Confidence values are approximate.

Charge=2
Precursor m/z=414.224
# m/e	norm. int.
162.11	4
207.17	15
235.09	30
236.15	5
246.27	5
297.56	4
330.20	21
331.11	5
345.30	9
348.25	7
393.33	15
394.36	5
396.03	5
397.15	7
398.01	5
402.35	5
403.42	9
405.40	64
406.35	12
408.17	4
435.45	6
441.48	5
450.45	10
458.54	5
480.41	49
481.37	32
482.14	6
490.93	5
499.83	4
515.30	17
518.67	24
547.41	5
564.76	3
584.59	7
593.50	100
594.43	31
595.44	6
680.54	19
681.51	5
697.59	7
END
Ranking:
1. FSLSFAR [almost certain]
Molecular formula: C39H58N10O10 | Calculated monoisotopic mass: 826.4337 Da | Backbone bonds with an ion: 5 of 6 | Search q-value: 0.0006 | Source protein: Desiccation-related protein PCC13-62 (SELMODRAFT_143620, D8R4F9) | Order not shown by the fragments: A6-R7
Fragment ions: 593.50 is y5; 405.40 is parent-H2O^2+; 480.41 is y4; 594.43 is y5 isotope; 235.09 is b2; 330.20 is b3-H2O; 680.54 is y6; 207.17 is a2; 393.33 is y3; 348.25 is b3; 435.45 is b4; 681.51 is y6 isotope; 246.27 is y2; 394.36 is y3 isotope

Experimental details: The sample was prepared from Selaginella moellendorffii. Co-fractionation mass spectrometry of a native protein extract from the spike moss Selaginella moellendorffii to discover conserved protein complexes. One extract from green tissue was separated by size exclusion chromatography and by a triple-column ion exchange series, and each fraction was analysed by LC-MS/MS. Sample details: run type: fraction series; material: green tissue; extract: native protein extract, size exclusion chromatography; fraction: SEC fraction 20. The enzyme used for digestion was trypsin. Instrument for these spectra: Orbitrap Fusion Lumos. Fragment tolerance: 0.5 m/z.